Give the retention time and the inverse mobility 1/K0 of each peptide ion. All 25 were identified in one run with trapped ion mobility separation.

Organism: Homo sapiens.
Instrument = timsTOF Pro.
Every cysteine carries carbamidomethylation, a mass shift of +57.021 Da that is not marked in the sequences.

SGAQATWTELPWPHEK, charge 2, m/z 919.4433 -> 1/K0 1.137, RT 63.1 min
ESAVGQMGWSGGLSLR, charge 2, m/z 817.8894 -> 1/K0 1.077, RT 67.0 min
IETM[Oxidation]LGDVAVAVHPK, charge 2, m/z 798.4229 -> 1/K0 1.128, RT 50.6 min
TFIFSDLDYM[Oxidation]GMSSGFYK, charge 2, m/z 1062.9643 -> 1/K0 1.215, RT 90.9 min
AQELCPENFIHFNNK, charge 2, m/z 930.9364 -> 1/K0 1.183, RT 63.2 min
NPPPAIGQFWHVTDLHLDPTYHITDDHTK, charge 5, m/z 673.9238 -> 1/K0 0.958, RT 76.6 min
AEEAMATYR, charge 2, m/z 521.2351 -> 1/K0 0.863, RT 24.7 min
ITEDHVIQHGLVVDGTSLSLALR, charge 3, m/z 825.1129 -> 1/K0 1.112, RT 71.0 min
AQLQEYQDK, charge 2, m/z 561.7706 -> 1/K0 0.887, RT 21.5 min
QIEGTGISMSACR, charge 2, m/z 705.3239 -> 1/K0 0.974, RT 39.3 min
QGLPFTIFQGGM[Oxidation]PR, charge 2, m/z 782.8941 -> 1/K0 1.027, RT 77.0 min
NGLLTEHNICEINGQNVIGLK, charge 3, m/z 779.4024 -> 1/K0 1.032, RT 66.9 min
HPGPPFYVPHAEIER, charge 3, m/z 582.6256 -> 1/K0 0.897, RT 46.9 min
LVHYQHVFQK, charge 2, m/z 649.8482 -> 1/K0 0.960, RT 25.6 min
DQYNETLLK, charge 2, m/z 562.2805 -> 1/K0 0.890, RT 41.4 min
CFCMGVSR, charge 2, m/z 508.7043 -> 1/K0 0.837, RT 35.0 min
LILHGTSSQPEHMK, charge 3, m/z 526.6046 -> 1/K0 0.855, RT 24.8 min
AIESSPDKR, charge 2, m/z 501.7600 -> 1/K0 0.856, RT 0.9 min
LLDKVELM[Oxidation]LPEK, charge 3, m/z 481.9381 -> 1/K0 0.825, RT 58.6 min
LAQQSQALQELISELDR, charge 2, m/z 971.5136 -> 1/K0 1.144, RT 93.5 min
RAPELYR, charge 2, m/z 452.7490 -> 1/K0 0.824, RT 18.1 min
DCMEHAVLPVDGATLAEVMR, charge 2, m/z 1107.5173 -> 1/K0 1.257, RT 81.5 min
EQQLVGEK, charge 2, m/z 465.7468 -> 1/K0 0.828, RT 17.6 min
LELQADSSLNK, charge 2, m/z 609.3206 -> 1/K0 0.942, RT 52.6 min
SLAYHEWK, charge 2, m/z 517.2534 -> 1/K0 0.876, RT 28.2 min